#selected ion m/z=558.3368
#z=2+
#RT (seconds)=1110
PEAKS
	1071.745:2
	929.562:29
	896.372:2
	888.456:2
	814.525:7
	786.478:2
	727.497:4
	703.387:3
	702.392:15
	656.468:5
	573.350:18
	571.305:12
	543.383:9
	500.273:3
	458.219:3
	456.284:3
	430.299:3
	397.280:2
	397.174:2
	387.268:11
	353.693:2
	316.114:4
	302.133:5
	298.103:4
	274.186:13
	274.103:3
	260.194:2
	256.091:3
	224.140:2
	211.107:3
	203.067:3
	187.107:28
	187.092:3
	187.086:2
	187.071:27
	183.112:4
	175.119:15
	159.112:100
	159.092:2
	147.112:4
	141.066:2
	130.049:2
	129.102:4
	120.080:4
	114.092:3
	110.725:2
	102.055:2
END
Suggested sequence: SVDSAILAVLK
Confidence: high, 99%
PTMs: none | Chemical formula: C50H90N12O16 | Calculated monoisotopic mass: 1114.6598 Da | Precursor error: -0.7 ppm | Intensity explained: 53% | Protein: Large ribosomal subunit protein eL6 (rpl6, Q54D63) | Organism: Dictyostelium discoideum | Precursor neutral mass: 1114.659 Da
Marked peaks:
147.112  y1
260.194  y2
430.299  y4
543.383  y5
656.468  y6
727.497  y7
929.562  y9
187.107  b2
302.133  b3
129.102  y1-H2O
456.284  y9-H2O^2
159.112  a2
203.067  int. DS
256.091  int. DSA-H2O
274.103  int. DSA
397.280  int. ILAV

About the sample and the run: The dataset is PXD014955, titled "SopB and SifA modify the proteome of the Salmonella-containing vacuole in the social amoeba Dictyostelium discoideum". The study covers Dictyostelium discoideum and Salmonella enterica subsp. enterica serovar Typhimurium str. 14028S. Recorded for this sample: fraction: gel slice 4. Protease for the digest: trypsin. MS instrument: Q Exactive | fragmentation: HCD.